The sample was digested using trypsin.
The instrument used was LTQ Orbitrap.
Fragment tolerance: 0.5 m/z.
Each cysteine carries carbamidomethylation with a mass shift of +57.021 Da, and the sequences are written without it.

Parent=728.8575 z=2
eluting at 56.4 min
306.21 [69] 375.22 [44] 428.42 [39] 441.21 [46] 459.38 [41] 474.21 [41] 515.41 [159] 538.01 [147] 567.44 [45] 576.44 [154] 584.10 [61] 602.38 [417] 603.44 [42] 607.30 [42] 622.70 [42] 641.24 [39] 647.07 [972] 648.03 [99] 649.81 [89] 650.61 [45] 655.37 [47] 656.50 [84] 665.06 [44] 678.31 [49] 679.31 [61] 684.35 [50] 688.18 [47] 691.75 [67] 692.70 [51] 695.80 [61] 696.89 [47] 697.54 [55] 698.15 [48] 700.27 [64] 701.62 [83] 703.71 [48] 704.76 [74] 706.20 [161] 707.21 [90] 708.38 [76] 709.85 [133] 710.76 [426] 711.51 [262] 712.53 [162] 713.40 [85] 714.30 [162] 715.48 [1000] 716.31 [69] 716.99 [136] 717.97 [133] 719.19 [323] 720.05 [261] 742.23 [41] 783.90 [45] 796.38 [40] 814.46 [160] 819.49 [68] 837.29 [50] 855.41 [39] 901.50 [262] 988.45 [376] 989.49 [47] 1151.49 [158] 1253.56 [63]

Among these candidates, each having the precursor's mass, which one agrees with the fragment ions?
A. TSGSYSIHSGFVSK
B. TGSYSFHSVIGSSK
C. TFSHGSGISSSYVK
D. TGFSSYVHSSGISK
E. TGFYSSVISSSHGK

Choice E, TGFYSSVISSSHGK. b and y ion matches: 2 for A, 4 for B, 3 for C, 9 for D and 16 for E.

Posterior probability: 99%
Labelled peaks:
- 428.42: y4
- 515.41: y5
- 602.38: y6
- 715.48: y7
- 814.46: y8
- 901.50: y9
- 988.45: y10
- 1151.49: y11
- 576.44: y11²⁺
- 649.81: y12²⁺
- 678.31: y13²⁺
- 306.21: b3
- 742.23: b7
- 855.41: b8
- 1253.56: b12
- 796.38: y8-H2O
- 837.29: b8-H2O
- 441.21: a4
- 714.30: a7
- 603.44: y6 13C
- 716.31: y7 13C
- 989.49: y10 13C